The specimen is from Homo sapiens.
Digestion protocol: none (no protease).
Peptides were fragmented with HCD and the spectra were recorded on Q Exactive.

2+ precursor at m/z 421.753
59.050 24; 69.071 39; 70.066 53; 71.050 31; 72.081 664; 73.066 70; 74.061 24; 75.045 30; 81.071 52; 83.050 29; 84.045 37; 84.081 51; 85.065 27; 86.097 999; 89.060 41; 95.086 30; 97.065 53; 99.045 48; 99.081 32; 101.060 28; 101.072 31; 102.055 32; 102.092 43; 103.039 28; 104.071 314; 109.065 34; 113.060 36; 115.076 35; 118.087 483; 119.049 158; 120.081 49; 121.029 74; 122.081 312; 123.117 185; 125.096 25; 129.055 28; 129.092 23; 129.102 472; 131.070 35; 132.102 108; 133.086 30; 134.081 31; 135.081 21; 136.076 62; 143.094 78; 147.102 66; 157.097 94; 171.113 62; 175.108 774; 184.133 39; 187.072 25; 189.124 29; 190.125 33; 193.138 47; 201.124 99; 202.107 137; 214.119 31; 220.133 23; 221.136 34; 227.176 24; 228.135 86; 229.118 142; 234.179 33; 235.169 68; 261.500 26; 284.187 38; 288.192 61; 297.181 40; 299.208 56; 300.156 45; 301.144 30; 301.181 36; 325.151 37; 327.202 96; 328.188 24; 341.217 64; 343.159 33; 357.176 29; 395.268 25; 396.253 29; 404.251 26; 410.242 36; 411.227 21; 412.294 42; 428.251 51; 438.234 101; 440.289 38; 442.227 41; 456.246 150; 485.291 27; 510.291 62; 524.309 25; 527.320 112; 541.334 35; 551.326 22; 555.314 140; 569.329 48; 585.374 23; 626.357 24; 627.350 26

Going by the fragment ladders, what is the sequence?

A neutral mass of 841.491 Da follows from the precursor at m/z 421.753 with charge 2+.

y ions read from the C-terminal end; the starting point is water plus a proton (19.018):
y1 118.087: +99.069 = V
y2 175.108: +57.021 = G
y3 288.192: +113.084 = L/I
Delta mass, final y ion to intact peptide (MH+): 554.31 = unidentified residues

From a start of one proton (1.007), the b ions read from the N-terminal end:
b2 229.118: +228.111 = a gap (could be D + L/I, or E + V, or M + P, in either order)
b3 328.188: +99.070 = V
b(n) 442.227: +114.039 = tentatively N, or G + G
b(n) 555.314: +113.087 = L/I
Delta mass, final b ion to full peptide (MH+ minus water): 269.17 = a gap (could be L/I + R, in either order)

That gives [228.111]V[114.039]LLGV; these steps do not settle the rest. L is written for L/I.

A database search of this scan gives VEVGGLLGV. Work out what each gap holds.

Gap 228.111 -> VE (228.111)
Gap 114.039 -> GG (114.043)
Peptide mass: 841.491 Da (calculated).

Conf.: 98%
Assigned peaks: imm(V) at 72.081; imm(E-H2O) at 84.045; imm(L/I) at 86.097; imm(E) at 102.055; y1 at 118.087; y2-H2O at 157.097; y2 at 175.108; a2 at 201.124; internal VGG at 214.119; internal GGL at 228.135; b2 at 229.118; y3 at 288.192; internal VGGL at 327.202; b3 at 328.188; internal GGLL at 341.217; internal EVGG at 343.159; b5 at 442.227; a6 at 527.320; b6 at 555.314